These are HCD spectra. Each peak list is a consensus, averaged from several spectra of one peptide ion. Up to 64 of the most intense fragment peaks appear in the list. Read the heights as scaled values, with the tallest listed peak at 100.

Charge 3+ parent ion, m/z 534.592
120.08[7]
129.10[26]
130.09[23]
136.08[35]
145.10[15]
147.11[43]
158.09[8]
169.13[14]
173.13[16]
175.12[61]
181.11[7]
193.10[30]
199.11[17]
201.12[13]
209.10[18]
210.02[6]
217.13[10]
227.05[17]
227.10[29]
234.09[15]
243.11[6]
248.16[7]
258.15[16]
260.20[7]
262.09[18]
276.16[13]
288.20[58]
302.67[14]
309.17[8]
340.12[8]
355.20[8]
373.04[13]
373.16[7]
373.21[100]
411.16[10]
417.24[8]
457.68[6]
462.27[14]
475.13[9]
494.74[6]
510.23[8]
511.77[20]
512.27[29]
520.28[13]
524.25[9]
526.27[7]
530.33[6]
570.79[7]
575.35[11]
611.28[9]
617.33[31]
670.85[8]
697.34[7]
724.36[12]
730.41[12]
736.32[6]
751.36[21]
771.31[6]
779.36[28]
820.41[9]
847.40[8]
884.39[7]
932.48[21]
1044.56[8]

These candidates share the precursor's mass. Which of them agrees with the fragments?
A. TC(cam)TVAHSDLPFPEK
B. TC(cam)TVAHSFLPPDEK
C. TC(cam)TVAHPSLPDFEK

The peptide is TC(cam)TVAHSDLPFPEK (A).

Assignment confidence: very strong
Peaks accounted for:
m/z 147.11: y(1)
m/z 276.16: y(2)
m/z 373.21: y(3)
m/z 520.28: y(4)
m/z 617.33: y(5)
m/z 309.17: y(5)++
m/z 730.41: y(6)
m/z 932.48: y(8)
m/z 570.79: y(10)++
m/z 670.85: y(12)++
m/z 262.09: b(2)
m/z 129.10: y(1)-H2O
m/z 130.09: y(1)-NH3
m/z 258.15: y(2)-H2O
m/z 355.20: y(3)-H2O
m/z 526.27: y(9)-H2O++
m/z 234.09: a(2)
m/z 340.12: internal HSD
m/z 411.16: internal AHSD
m/z 120.08: F immonium